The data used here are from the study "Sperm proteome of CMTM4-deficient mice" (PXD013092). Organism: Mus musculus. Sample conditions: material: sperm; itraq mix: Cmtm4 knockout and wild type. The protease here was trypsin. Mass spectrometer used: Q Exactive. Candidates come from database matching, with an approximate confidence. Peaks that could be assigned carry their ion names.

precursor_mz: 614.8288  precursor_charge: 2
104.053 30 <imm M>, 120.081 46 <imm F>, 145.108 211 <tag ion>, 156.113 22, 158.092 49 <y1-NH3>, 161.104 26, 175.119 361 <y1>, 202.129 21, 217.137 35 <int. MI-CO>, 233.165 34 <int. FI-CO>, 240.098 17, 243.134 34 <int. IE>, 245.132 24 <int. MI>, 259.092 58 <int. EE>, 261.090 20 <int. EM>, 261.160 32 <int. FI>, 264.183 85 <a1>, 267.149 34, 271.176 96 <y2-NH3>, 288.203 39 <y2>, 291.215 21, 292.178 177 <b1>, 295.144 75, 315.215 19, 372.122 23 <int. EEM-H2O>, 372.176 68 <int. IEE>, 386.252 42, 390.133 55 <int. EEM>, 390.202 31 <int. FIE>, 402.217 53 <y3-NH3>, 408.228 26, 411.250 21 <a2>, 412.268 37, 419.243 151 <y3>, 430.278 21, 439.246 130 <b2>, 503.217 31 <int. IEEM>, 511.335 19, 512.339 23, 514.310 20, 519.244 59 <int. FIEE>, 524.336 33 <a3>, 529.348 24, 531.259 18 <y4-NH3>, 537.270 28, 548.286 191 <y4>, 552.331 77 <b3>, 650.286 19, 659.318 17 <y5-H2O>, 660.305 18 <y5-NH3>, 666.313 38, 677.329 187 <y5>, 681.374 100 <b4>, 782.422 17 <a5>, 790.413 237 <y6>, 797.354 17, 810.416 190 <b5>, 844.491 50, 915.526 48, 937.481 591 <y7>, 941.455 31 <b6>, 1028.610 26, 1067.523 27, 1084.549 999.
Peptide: [+144.1021]-FFIEEMIR
Est. probability: 99%
Chemical formula: C55[13C]3H89N12[15N]O14S
Calculated monoisotopic mass: 1227.6444 Da
Mass error: -1.1 ppm
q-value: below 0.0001
Protein: UDP-glucose 4-epimerase (Gale, Q8R059)
Position in protein: 161-168
Measured neutral mass: 1227.643 Da